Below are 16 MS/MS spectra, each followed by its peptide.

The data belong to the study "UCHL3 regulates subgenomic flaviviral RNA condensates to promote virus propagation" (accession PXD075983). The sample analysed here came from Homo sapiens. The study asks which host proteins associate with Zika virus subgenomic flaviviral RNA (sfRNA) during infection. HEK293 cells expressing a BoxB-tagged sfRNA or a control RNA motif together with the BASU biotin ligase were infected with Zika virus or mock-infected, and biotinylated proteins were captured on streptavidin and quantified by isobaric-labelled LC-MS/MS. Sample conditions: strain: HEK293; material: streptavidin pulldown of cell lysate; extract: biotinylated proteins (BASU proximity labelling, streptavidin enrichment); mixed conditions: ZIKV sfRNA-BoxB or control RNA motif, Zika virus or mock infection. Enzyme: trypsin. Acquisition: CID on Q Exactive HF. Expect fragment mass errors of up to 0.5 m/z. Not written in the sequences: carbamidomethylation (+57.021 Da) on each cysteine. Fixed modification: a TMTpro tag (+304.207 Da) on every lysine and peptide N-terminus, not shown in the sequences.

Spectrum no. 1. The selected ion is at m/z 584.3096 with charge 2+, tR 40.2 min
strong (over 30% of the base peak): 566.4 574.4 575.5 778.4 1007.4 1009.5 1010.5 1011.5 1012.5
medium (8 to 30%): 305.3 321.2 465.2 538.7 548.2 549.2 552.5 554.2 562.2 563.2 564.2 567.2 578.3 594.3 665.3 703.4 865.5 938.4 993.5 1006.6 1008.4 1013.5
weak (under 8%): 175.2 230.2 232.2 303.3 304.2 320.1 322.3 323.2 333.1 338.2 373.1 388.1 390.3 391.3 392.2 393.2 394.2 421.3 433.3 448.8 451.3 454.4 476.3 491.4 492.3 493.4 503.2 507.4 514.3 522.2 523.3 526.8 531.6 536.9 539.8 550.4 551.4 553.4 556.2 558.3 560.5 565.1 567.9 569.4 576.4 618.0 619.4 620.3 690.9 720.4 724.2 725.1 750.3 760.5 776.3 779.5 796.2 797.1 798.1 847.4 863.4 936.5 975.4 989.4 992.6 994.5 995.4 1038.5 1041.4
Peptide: CEALSQR, probability 0.98
Ions assigned: 566.4 is a(2); 575.5 is parent-18^2; 778.4 is b(4); 574.4 is y(5); 594.3 is b(2); 993.5 is b(6); 665.3 is b(3); 703.4 is y(6); 465.2 is b(1); 865.5 is b(5); 390.3 is y(3); 779.5 is b(4)+i; 503.2 is y(4); 847.4 is b(5)-18; 175.2 is y(1); 975.4 is b(6)-18; 994.5 is b(6)+i; 760.5 is b(4)-18; 303.3 is y(2)

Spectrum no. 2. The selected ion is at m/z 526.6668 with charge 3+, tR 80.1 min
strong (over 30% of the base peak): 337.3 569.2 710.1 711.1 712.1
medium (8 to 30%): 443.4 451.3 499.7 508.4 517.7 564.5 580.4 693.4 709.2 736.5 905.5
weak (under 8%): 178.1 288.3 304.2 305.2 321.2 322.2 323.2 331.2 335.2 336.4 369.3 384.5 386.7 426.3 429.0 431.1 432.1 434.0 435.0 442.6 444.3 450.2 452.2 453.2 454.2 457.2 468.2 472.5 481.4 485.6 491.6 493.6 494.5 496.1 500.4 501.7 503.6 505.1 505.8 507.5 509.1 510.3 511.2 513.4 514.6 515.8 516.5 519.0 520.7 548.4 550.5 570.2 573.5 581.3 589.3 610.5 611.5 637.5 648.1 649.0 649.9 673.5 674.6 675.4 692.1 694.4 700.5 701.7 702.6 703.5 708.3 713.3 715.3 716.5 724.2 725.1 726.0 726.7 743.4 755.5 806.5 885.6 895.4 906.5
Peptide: RPDVILEK, probability 0.99
Ions assigned: 337.3 is b(3)^2; 451.3 is y(1); 905.5 is y(5); 564.5 is b(7)^2; 443.4 is b(5)^2; 580.4 is y(2); 499.7 is b(6)^2; 693.4 is y(3); 673.5 is b(3); 906.5 is y(5)+i; 806.5 is y(4); 452.2 is y(1)+i; 694.4 is y(3)+i; 581.3 is y(2)+i

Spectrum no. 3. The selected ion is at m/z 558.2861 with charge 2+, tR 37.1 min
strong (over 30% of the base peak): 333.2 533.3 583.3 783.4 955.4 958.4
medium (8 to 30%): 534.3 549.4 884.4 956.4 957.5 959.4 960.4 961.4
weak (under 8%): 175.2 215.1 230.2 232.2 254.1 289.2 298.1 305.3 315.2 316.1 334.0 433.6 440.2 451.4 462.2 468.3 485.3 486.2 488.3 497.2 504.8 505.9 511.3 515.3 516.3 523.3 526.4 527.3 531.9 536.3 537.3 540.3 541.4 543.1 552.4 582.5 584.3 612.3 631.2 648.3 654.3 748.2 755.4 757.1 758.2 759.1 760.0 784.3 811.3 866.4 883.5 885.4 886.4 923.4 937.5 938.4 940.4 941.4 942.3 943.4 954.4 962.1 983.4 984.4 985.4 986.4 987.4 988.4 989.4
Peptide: YDAETGR, probability 0.99
Ions assigned: 533.3 is y(5); 583.3 is b(2); 783.4 is b(4); 333.2 is y(3); 549.4 is parent-18^2; 884.4 is b(5); 534.3 is y(5)+i; 468.3 is b(1); 941.4 is b(6); 654.3 is b(3); 648.3 is y(6); 784.3 is b(4)+i; 584.3 is b(2)+i; 175.2 is y(1); 755.4 is a(4); 462.2 is y(4); 942.3 is b(6)+i; 232.2 is y(2); 885.4 is b(5)+i

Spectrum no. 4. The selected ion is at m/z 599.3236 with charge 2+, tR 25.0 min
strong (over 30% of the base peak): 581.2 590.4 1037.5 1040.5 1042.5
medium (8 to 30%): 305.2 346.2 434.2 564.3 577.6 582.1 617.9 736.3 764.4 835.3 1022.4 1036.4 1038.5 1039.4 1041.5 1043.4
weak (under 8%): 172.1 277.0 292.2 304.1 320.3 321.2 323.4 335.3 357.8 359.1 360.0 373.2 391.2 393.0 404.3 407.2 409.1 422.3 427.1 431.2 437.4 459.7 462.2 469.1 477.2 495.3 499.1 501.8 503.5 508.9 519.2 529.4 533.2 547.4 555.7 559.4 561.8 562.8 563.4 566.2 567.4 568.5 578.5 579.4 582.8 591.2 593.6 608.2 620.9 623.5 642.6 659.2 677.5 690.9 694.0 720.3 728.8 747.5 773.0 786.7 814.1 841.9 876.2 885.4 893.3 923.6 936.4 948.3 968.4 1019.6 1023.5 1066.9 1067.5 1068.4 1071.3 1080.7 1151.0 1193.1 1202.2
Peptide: ESSQVTSR, probability 0.90
Ions assigned: 434.2 is b(1); 764.4 is y(7); 835.3 is b(5); 736.3 is b(4); 346.2 is y(3)-17; 462.2 is y(4); 936.4 is b(6); 608.2 is b(3)

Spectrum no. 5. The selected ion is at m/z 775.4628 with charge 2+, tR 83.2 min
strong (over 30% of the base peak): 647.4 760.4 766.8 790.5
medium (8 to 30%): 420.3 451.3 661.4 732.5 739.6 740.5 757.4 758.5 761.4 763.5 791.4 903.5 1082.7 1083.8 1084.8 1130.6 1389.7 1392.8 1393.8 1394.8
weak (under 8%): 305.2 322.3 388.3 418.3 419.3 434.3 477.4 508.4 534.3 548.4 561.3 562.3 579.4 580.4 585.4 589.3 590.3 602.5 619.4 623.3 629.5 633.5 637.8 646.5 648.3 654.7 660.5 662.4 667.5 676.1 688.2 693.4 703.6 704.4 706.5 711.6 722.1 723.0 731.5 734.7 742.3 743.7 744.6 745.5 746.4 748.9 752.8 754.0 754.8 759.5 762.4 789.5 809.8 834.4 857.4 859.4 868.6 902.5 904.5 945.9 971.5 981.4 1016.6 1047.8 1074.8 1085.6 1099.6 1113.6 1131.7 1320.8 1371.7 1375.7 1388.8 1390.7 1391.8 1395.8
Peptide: DNLLPNQK, probability 0.99
Ions assigned: 760.4 is b(4); 790.5 is y(4); 766.8 is parent-18^2; 647.4 is b(3); 1130.6 is y(7); 420.3 is b(1); 903.5 is y(5); 451.3 is y(1); 791.4 is y(4)+i; 761.4 is b(4)+i; 732.5 is a(4); 534.3 is b(2); 619.4 is a(3); 1099.6 is b(7); 971.5 is b(6); 579.4 is y(2); 693.4 is y(3); 1016.6 is y(6); 1131.7 is y(7)+i; 562.3 is y(2)-17; 904.5 is y(5)+i; 648.3 is b(3)+i; 561.3 is y(2)-18; 580.4 is y(2)+i; 857.4 is b(5); 434.3 is y(1)-17

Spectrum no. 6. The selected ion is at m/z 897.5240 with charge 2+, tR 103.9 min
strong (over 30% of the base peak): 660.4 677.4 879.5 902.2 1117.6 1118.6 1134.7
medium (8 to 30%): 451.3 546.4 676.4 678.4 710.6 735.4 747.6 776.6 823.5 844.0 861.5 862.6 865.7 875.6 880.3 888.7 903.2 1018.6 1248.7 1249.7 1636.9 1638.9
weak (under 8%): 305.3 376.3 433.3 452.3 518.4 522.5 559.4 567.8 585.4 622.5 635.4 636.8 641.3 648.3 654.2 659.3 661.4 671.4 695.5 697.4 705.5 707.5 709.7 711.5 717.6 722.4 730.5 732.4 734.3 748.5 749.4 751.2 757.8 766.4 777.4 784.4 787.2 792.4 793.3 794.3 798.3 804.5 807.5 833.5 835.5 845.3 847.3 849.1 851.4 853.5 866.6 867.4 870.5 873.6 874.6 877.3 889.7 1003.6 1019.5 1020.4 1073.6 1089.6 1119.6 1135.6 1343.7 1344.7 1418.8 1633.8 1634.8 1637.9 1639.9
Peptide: AGINPFNVPEK, probability 0.99
Ions assigned: 677.4 is y(3); 1117.6 is b(8); 1118.6 is b(8)+i; 660.4 is b(4); 1134.7 is y(7); 451.3 is y(1); 888.7 is parent-18^2; 1018.6 is b(7); 678.4 is y(3)+i; 776.6 is y(4); 1248.7 is y(8); 546.4 is b(3); 1249.7 is y(8)+i; 1343.7 is b(10); 661.4 is b(4)+i; 1135.6 is y(7)+i; 433.3 is b(2); 376.3 is b(1); 452.3 is y(1)+i; 659.3 is y(3)-18; 1418.8 is y(10); 518.4 is a(3); 777.4 is y(4)+i; 873.6 is y(5)-17; 567.8 is y(7)^2; 1089.6 is a(8)

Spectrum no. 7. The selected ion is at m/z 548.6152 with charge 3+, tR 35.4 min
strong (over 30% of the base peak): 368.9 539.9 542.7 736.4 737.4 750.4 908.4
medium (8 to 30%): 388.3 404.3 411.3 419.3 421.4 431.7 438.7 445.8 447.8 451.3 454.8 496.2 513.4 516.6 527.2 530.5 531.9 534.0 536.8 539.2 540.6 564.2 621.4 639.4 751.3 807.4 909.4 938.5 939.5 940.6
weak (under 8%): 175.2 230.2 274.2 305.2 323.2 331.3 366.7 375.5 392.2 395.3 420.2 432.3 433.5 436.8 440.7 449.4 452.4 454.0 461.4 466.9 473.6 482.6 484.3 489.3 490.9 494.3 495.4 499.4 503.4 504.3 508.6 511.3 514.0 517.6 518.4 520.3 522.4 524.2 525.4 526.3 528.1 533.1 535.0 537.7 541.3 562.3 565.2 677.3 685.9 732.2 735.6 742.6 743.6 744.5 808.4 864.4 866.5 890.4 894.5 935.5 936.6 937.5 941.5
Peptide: SGDGEGTPVEHVR, probability 0.99
Ions assigned: 736.4 is y(6); 368.9 is y(6)^2; 542.7 is parent-18^3; 737.4 is y(6)+i; 750.4 is b(5); 908.4 is b(7); 531.9 is y(10)-18^2; 564.2 is b(3); 454.8 is b(7)^2; 807.4 is b(6); 447.8 is y(8)^2; 621.4 is b(4) or y(5)-18; 404.3 is b(6)^2; 445.8 is b(7)-18^2; 909.4 is b(7)+i; 639.4 is y(5); 438.7 is y(8)-18^2; 419.3 is y(7)^2; 411.3 is y(3); 751.3 is b(5)+i; 808.4 is b(6)+i; 565.2 is b(3)+i; 894.5 is y(8); 392.2 is b(1); 449.4 is b(2); 274.2 is y(2); 175.2 is y(1)

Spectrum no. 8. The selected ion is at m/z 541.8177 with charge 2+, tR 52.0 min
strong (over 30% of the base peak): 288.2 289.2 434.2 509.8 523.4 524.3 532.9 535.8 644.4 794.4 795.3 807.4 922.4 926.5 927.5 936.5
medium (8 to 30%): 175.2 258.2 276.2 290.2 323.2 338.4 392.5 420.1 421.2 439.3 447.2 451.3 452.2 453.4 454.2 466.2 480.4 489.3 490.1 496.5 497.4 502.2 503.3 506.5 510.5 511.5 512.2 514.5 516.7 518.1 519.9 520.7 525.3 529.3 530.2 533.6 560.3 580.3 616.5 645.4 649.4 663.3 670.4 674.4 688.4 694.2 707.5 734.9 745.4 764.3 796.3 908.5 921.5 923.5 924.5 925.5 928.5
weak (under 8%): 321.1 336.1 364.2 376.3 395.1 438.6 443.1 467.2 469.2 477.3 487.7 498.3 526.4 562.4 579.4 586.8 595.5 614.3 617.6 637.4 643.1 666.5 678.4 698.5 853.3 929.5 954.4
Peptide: ALAQGYR, probability 0.90
Ions assigned: 532.9 is parent-18^2; 523.4 is y(4); 489.3 is b(2); 908.5 is b(6); 745.4 is b(5); 707.5 is y(6); 670.4 is b(4)-18; 560.3 is b(3); 175.2 is y(1); 688.4 is b(4); 376.3 is b(1); 321.1 is y(2)-17; 395.1 is y(3)

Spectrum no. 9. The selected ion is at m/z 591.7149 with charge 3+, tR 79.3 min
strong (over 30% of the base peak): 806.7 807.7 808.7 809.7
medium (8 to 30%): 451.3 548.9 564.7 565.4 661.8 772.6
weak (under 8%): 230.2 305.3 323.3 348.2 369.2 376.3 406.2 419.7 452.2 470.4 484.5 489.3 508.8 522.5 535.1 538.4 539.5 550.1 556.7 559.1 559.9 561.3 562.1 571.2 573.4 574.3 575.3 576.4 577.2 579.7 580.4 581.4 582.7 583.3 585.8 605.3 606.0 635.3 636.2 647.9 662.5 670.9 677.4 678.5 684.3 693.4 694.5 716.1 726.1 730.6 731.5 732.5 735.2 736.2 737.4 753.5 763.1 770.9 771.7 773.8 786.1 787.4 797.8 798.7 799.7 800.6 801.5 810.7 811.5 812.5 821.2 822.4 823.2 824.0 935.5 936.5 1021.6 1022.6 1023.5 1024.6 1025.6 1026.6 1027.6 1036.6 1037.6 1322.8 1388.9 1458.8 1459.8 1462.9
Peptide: KTEELLK, probability 0.98
Ions assigned: 806.7 is y(4); 548.9 is b(4)^2; 564.7 is y(2); 451.3 is y(1); 661.8 is b(6)^2; 484.5 is b(3)^2; 677.4 is y(3); 1036.6 is y(6); 452.2 is y(1)+i; 935.5 is y(5); 737.4 is b(1); 678.5 is y(3)+i; 1037.6 is y(6)+i; 936.5 is y(5)+i

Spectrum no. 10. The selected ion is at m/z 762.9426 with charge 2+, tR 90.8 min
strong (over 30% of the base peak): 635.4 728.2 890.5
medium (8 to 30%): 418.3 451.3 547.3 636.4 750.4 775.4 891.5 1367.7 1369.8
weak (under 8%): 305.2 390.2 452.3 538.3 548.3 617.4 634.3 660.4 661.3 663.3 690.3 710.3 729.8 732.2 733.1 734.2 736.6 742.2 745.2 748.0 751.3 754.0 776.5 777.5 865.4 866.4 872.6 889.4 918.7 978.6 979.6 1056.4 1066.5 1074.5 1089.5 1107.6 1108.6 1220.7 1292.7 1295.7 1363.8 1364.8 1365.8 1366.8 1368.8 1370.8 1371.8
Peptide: LELDDPSK, probability 0.99
Ions assigned: 635.4 is y(3); 890.5 is b(5); 775.4 is b(4); 891.5 is b(5)+i; 750.4 is y(4); 636.4 is y(3)+i; 451.3 is y(1); 547.3 is b(2); 418.3 is b(1); 1107.6 is y(7); 978.6 is y(6); 754.0 is parent-18^2; 660.4 is b(3); 865.4 is y(5); 1074.5 is b(7); 776.5 is b(4)+i; 390.2 is a(1); 617.4 is y(3)-18; 538.3 is y(2); 751.3 is y(4)+i; 1108.6 is y(7)+i; 548.3 is b(2)+i; 661.3 is b(3)+i; 979.6 is y(6)+i; 452.3 is y(1)+i; 866.4 is y(5)+i

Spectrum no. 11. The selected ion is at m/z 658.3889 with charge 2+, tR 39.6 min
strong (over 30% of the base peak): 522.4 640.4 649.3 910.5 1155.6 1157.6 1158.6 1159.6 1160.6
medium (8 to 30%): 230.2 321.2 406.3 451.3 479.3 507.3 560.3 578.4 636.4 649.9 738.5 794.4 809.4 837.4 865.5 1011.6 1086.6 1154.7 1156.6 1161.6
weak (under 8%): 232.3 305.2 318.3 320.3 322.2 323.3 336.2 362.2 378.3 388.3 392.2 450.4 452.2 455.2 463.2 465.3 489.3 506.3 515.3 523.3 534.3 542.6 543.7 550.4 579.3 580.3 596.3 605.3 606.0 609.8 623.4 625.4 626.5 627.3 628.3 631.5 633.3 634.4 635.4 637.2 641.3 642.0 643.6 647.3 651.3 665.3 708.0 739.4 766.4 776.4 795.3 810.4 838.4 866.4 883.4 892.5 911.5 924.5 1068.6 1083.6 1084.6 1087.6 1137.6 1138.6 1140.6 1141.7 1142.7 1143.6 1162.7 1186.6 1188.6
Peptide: TTASEAK, probability 0.99
Ions assigned: 649.3 is parent-18^2; 522.4 is y(2); 910.5 is y(6); 794.4 is b(5); 451.3 is y(1); 738.5 is y(4); 865.5 is b(6); 578.4 is b(3); 406.3 is b(1); 809.4 is y(5); 837.4 is a(6); 507.3 is b(2); 560.3 is b(3)-18; 479.3 is a(2); 651.3 is y(3); 911.5 is y(6)+i; 776.4 is b(5)-18; 866.4 is b(6)+i; 665.3 is b(4); 795.3 is b(5)+i; 550.4 is a(3); 523.3 is y(2)+i; 739.4 is y(4)+i; 452.2 is y(1)+i; 378.3 is a(1); 579.3 is b(3)+i; 810.4 is y(5)+i; 489.3 is b(2)-18; 766.4 is a(5); 892.5 is y(6)-18

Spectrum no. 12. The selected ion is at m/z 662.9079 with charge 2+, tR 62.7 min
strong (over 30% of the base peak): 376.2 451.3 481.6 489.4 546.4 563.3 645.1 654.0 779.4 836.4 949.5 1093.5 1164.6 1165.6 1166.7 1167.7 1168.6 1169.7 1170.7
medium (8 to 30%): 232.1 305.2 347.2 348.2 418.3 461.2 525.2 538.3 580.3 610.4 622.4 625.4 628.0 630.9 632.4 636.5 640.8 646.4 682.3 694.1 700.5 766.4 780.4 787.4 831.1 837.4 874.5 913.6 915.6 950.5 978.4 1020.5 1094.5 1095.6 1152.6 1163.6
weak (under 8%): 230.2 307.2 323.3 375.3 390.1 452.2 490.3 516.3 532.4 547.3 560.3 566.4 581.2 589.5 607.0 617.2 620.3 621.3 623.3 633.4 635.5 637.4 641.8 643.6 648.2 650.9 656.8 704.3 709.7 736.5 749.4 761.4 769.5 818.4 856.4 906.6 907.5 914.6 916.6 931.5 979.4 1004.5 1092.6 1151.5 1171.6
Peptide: ALGPGSSK, probability 0.99
Ions assigned: 836.4 is y(6); 654.0 is parent-18^2; 489.4 is b(2); 949.5 is y(7); 376.2 is b(1); 779.4 is y(5); 546.4 is b(3); 451.3 is y(1); 538.3 is y(2); 625.4 is y(3); 348.2 is a(1); 874.5 is b(7); 837.4 is y(6)+i; 787.4 is b(6); 780.4 is y(5)+i; 950.5 is y(7)+i; 700.5 is b(5); 461.2 is a(2); 682.3 is y(4); 547.3 is b(3)+i; 761.4 is y(5)-18; 452.2 is y(1)+i; 818.4 is y(6)-18; 856.4 is b(7)-18; 931.5 is y(7)-18; 490.3 is b(2)+i

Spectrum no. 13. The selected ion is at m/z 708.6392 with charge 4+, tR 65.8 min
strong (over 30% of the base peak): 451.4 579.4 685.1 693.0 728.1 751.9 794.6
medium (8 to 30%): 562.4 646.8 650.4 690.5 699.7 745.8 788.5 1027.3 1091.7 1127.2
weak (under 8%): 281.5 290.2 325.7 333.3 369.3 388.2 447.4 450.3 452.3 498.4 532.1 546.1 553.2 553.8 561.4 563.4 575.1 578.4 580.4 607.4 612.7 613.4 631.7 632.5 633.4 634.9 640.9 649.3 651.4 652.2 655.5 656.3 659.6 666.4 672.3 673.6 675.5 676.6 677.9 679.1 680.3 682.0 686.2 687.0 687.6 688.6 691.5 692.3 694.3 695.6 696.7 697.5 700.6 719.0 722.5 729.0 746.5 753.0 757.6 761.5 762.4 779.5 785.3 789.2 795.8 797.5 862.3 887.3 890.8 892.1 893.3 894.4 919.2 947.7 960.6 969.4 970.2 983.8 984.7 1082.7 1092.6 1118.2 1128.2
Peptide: RKPDYEPVENTDEAQK, probability 0.99
Ions assigned: 751.9 is b(14)^3; 794.6 is b(15)^3; 728.1 is b(13)^3; 451.4 is y(1); 685.1 is b(12)^3; 579.4 is y(2); 650.4 is y(3); 699.7 is b(6)^2; 1127.2 is b(14)^2; 646.8 is b(11)^3; 1091.7 is b(13)^2 or y(7)-18; 562.4 is y(2)-17; 1027.3 is b(12)^2; 690.5 is b(6)-18^2; 788.5 is b(8)-18^2 or b(15)-18^3; 779.5 is y(4); 919.2 is b(10)^2; 452.3 is y(1)+i; 561.4 is y(2)-18; 580.4 is y(2)+i; 894.4 is y(5); 797.5 is b(8)^2; 651.4 is y(3)+i; 563.4 is y(2)-17+i

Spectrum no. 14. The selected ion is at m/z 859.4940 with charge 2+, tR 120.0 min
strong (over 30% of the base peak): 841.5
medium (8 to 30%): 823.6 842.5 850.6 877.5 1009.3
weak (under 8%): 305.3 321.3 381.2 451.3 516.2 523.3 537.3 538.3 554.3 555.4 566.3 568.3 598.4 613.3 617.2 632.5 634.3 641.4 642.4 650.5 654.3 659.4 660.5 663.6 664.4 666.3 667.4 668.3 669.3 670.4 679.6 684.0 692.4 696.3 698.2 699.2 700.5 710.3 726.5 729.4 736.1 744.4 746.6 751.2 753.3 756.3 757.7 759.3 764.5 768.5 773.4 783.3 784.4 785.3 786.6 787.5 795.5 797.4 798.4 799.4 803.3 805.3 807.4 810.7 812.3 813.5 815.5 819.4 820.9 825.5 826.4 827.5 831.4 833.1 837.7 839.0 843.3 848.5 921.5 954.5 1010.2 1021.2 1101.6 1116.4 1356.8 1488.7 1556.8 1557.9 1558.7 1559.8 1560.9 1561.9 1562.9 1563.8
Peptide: GPSAFIPVEEVLR, probability 0.98
Ions assigned: 841.5 is y(7); 842.5 is y(7)+i; 823.6 is y(7)-18; 877.5 is b(6); 850.6 is parent-18^2; 746.6 is b(5)-18; 764.5 is b(5); 954.5 is y(8); 1101.6 is y(9); 617.2 is b(4); 1356.8 is y(12); 516.2 is y(4); 726.5 is y(6)-18; 744.4 is y(6)

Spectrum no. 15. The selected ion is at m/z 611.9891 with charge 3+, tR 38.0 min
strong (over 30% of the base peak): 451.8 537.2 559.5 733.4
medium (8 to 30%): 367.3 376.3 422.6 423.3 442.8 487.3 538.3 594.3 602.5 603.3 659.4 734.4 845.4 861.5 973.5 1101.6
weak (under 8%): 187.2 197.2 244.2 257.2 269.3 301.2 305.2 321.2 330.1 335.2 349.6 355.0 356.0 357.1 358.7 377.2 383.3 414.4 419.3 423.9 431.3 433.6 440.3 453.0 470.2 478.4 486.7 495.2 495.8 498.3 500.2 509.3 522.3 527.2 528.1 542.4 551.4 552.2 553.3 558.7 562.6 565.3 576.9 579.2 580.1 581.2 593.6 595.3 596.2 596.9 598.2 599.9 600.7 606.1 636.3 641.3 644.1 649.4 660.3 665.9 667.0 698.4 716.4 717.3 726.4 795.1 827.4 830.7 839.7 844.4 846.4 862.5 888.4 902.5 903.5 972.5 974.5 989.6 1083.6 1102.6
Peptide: APEGGEGAQPVPGHAR, probability 0.99
Ions assigned: 733.4 is y(7); 559.5 is y(11)^2; 451.8 is b(7)^2; 537.2 is y(5); 734.4 is y(7)+i; 487.3 is b(8)^2; 376.3 is b(1); 845.4 is b(6); 1101.6 is b(9); 602.5 is b(3); 973.5 is b(8); 538.3 is y(5)+i; 861.5 is y(8); 423.3 is y(4)-17 or b(6)^2; 367.3 is y(7)^2; 659.4 is b(4); 902.5 is b(7); 1102.6 is b(9)+i; 846.4 is b(6)+i; 599.9 is b(10)^2; 862.5 is y(8)+i; 726.4 is b(13)^2; 795.1 is b(14)^2; 636.3 is y(6); 974.5 is b(8)+i; 431.3 is y(8)^2; 440.3 is y(4); 377.2 is b(1)+i; 903.5 is b(7)+i; 660.3 is b(4)+i; 989.6 is y(10)

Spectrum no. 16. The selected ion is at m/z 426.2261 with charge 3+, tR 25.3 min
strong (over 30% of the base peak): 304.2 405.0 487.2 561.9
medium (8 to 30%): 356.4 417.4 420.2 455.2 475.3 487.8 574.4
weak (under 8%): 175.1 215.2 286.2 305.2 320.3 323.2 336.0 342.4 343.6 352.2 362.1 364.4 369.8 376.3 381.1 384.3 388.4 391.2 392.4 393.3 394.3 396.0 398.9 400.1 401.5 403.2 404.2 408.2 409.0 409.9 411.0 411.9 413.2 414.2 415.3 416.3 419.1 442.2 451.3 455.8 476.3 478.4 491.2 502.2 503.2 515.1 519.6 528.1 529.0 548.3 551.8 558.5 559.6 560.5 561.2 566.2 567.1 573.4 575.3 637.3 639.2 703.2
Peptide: AVVHM[Oxidation]DER, probability 0.99
Ions assigned: 487.2 is b(6)^2; 304.2 is y(2); 574.4 is b(3); 356.4 is b(4)^2; 420.2 is parent-18^3; 475.3 is b(2); 352.2 is y(5)^2; 551.8 is b(7)^2; 566.2 is y(4); 575.3 is b(3)+i; 451.3 is y(7)^2; 175.1 is y(1); 703.2 is y(5); 419.1 is y(3); 286.2 is y(2)-18; 567.1 is y(4)+i; 476.3 is b(2)+i